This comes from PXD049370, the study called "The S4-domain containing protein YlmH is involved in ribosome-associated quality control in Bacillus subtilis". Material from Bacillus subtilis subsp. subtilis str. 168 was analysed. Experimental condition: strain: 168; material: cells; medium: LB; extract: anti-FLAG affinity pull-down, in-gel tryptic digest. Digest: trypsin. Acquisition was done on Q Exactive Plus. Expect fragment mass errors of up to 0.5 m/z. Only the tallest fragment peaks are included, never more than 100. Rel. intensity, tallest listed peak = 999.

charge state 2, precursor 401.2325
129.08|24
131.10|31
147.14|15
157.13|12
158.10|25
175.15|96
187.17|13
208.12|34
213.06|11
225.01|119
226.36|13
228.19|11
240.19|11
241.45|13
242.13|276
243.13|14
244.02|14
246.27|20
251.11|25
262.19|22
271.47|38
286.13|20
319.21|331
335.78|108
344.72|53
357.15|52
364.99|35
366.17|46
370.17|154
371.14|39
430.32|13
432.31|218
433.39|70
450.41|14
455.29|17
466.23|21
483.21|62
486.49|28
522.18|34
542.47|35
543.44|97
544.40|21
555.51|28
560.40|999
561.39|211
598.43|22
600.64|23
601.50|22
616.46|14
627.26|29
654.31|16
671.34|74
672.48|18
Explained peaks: 175.15 y1 +R; 262.19 y2 +S; 319.21 y3 +G; 432.31 y4 +I; 560.40 y5 +Q; 344.72 y6^2 +Q; 242.13 b2 +LQ; 370.17 b3 +Q; 483.21 b4 +I; 627.26 b6 +GS; 158.10 y1-NH3; 671.34 y6-NH3; 335.78 y6-H2O^2; 225.01 b2-NH3; 466.23 b4-NH3; 371.14 b3 isotope; 433.39 y4 isotope; 561.39 y5 isotope; 672.48 y6-NH3 isotope
Proposed sequence: LQQIGSR
How sure: 0.99
Modifications: none
Formula: C33H60N12O11
Bonds covered: 6 of 6
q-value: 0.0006
Taxon: Bacillus subtilis
Observed mass: 800.450 Da
Order not shown by the fragments: none